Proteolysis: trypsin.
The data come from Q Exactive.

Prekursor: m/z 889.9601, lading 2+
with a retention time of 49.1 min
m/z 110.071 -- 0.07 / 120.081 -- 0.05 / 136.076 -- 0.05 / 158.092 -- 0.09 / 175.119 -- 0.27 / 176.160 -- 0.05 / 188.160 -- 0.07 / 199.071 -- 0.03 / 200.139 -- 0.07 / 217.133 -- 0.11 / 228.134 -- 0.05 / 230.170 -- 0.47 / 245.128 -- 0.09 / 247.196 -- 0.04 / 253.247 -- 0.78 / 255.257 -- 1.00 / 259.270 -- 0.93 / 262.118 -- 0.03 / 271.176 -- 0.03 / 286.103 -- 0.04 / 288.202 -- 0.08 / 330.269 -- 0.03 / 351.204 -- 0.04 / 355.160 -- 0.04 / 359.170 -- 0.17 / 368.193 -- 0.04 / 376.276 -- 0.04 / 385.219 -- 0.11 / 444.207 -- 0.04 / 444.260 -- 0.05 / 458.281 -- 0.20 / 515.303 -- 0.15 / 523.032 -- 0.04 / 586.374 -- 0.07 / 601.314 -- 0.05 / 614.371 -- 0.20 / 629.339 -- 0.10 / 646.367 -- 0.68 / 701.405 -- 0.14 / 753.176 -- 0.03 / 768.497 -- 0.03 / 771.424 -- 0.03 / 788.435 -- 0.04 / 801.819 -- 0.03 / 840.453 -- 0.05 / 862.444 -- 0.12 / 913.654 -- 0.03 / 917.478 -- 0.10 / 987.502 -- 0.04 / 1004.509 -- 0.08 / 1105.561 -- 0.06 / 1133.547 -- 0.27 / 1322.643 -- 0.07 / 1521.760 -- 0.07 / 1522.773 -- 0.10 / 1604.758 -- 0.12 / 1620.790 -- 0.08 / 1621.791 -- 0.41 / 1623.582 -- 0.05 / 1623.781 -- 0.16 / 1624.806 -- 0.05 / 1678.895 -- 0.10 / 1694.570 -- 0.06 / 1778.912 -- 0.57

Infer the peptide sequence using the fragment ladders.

Since the precursor at m/z 889.9601 has charge 2+, its neutral mass is 1777.906 Da.

The y-ion series, read from the C-terminus, with a start of 19.018 (water plus a proton):
y1 175.119: +156.101 = R
y2 288.202: +113.083 = L/I
y 646.367: +358.165 = a gap, not read here
y 862.444: +216.077 = a gap that fits C + L/I, or D + T, or E + S (order open)
Mass difference, last y ion to MH+: 916.47 = a gap, not read here

From a start of one proton (1.007), the b ions read from the N-terminal end:
b 458.281: +457.274 = a gap that fits D + L/I, or E + V, or M + P, after taking off the terminal +229.16 (order open)
b 515.303: +57.022 = G
b 614.371: +99.068 = V
b 701.405: +87.034 = S
b 788.435: +87.030 = S
b 917.478: +129.043 = E
b 1004.509: +87.031 = S
b 1133.547: +129.038 = E

Reading, N- to C-terminus: [gap 457.274]GVSSESE[gap 358.165]LR (unresolved stretches are given as masses). L is written for L/I.

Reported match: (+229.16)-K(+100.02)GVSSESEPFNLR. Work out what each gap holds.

457.274: (+229.16)-K(+100.02), 457.274 by calculation
358.165: PFN, 358.164 by calculation
Whole peptide: calculated 1777.905 Da, measured 1777.906.

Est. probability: 0.90
Fragment matches: 120.081 imm(F), 158.092 y1-NH3, 175.119 y1, 230.170 cleaved tag, 271.176 y2-NH3, 288.202 y2, 359.170 int(PFN), 385.219 y3-NH3, 458.281 b1, 515.303 b2, 586.374 a3, 614.371 b3, 629.339 y5-NH3, 646.367 y5, 701.405 b4, 788.435 b5, 862.444 y7, 917.478 b6, 1004.509 b7, 1105.561 a8, 1133.547 b8, 1778.912 prec